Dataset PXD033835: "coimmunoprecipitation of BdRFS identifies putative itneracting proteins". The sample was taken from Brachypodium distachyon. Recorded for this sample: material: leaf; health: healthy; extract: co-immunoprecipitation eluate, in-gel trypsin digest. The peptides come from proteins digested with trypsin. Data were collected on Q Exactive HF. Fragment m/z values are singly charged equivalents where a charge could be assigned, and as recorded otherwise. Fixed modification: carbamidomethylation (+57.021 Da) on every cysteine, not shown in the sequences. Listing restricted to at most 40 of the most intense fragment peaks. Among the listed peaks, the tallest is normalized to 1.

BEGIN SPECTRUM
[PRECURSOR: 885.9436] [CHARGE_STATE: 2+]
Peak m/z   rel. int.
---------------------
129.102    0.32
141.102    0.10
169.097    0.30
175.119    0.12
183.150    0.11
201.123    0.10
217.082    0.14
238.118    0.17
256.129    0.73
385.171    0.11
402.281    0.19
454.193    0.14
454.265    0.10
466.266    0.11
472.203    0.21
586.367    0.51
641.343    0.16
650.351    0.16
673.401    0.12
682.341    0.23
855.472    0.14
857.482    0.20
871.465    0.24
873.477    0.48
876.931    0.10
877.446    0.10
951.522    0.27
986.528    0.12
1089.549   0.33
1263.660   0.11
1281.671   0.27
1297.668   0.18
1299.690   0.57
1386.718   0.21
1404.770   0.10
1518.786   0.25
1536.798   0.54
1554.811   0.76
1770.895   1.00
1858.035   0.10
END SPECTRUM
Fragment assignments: p 1770.90, y15 1554.81, internal PAS 256.13, y12 1299.69, y15-H2O 1536.80, y5 586.37, y8 873.48, y10 1089.55, internal PA 169.10, y12-H2O 1281.67, b7 682.34, b5 472.20, y13 1386.72, y3 402.28, internal PAS-H2O 238.12, y12-H2O²⁺ 641.34, y12²⁺ 650.35, b5-H2O 454.19, b2 217.08, y8-H2O 855.47, y1 175.12, y6 673.40, internal PASPI 466.27, b4 385.17, internal PA-CO 141.10, internal IS 201.12
Top hit: SEPASPISEP(ox)SSPSKVR, moderate, 70%